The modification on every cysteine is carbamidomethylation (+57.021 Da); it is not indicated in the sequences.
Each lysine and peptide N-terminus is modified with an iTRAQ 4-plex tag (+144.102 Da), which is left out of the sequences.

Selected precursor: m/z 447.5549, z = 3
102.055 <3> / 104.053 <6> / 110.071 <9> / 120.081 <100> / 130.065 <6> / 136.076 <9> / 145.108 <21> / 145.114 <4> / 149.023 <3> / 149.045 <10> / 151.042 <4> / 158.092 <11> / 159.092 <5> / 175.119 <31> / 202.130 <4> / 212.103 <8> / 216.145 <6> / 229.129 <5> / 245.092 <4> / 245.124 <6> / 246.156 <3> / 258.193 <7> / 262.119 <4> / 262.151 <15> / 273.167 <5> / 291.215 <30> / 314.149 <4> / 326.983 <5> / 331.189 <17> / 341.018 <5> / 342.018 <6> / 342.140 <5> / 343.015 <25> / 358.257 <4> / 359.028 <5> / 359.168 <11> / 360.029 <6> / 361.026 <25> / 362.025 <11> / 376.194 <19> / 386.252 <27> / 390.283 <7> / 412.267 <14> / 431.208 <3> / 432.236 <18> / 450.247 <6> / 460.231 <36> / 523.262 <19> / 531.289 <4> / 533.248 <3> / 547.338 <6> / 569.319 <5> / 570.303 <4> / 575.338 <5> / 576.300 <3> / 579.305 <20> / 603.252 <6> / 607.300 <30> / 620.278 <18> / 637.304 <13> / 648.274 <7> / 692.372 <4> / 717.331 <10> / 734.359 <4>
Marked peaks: 175.12 = y1 | 262.15 = y2 | 376.19 = y3 | 523.26 = y4 | 637.30 = y5 | 734.36 = y6 | 331.19 = b1 | 460.23 = b2 | 607.30 = b3 | 158.09 = y1-NH3 | 245.12 = y2-NH3 | 359.17 = y3-NH3 | 620.28 = y5-NH3 | 717.33 = y6-NH3 | 432.24 = a2 | 579.31 = a3 | 212.10 = int(PN) | 262.12 = int(NF) | 102.06 = imm E | 120.08 = imm F | 159.09 = imm W | 145.11 = tag ion
Peptide: WEFPNFNSR (confidence 0.99)
Modifications: only the fixed ones | Elemental formula: C60[13C]3H85N16[15N]O16 | Calculated mass: 1339.6431 Da | Precursor error: -0.2 ppm | Cleavages seen: 8 of 8 | Measured neutral mass: 1339.643 Da | Residues the ladder does not order: none

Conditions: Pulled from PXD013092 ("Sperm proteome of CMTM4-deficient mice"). The sample was prepared from Mus musculus. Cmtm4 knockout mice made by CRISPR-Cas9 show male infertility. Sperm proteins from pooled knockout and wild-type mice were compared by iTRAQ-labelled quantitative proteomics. The sample: material: sperm; itraq mix: Cmtm4 knockout and wild type. The proteins underwent trypsin digestion. Instrument of acquisition: Q Exactive.